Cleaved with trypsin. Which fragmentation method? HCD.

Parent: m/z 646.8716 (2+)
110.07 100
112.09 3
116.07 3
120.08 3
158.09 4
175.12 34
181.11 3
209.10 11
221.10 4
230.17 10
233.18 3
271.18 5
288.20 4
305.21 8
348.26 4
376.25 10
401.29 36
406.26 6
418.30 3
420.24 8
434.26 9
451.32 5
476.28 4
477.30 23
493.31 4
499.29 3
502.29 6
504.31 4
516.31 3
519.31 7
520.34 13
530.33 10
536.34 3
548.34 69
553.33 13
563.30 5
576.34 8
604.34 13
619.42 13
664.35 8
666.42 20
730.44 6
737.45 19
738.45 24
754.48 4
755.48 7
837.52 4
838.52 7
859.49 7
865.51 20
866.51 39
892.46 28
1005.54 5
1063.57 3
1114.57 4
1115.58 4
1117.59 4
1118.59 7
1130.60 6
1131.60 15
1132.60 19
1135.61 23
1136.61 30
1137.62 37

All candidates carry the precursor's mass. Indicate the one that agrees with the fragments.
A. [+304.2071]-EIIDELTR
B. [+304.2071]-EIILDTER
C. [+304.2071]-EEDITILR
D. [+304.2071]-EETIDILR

Result: D, [+304.2071]-EETIDILR. Matches among the b and y ions: 3 for A, 3 for B, 9 for C and 11 for D.

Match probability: 99%
Assignments: 401.29 [y3]; 175.12 [y1]; 892.46 [b5]; 434.26 [b1]; 664.35 [b3]; 305.21 [whole tag]; 859.49 [y7]; 730.44 [y6]; 406.26 [a1]; 271.18 [y2-NH3]; 1005.54 [b6]; 563.30 [b2]; 158.09 [y1-NH3]; 288.20 [y2]; 516.31 [y4]; 112.09 [R-NH3 immonium]; 499.29 [y4-NH3]